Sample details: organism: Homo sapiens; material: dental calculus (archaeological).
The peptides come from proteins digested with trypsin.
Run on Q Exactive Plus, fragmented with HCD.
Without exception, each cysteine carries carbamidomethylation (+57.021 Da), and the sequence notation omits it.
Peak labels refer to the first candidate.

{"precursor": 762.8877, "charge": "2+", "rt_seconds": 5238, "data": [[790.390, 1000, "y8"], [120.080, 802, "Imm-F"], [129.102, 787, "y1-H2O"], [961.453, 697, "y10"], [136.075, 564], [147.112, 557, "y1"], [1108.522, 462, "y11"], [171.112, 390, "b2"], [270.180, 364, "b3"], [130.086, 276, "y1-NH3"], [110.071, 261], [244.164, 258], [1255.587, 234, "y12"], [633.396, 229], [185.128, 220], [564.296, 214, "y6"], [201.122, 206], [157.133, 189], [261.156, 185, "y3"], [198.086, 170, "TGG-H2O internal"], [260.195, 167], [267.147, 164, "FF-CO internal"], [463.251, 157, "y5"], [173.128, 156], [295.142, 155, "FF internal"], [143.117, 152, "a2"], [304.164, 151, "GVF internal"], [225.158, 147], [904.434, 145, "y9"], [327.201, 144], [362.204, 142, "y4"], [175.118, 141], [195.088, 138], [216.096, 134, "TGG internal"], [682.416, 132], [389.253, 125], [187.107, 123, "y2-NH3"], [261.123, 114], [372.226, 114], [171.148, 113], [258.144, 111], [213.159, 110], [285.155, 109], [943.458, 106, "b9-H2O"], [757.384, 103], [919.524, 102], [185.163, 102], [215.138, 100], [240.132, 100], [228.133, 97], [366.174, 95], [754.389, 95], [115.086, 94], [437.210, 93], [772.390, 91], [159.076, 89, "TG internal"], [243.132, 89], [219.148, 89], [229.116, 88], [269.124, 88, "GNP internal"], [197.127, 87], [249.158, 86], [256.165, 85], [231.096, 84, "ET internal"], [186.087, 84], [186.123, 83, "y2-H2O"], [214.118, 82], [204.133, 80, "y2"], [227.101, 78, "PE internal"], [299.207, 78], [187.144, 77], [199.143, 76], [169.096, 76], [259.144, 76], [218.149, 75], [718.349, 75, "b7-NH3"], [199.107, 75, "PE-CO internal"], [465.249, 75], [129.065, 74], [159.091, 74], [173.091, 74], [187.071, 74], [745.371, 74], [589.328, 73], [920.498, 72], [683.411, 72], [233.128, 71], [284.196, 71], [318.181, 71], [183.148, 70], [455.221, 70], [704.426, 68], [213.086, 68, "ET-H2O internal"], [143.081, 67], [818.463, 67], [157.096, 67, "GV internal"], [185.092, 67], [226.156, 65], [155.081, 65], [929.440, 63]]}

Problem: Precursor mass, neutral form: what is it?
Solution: Using (m/z − 1.00728) × 2, the mass is 1523.761 Da.

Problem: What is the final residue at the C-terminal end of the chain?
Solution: Lysine, i.e. K.

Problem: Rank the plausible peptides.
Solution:
1. IGVFFGNPETTTGGK, probability 0.99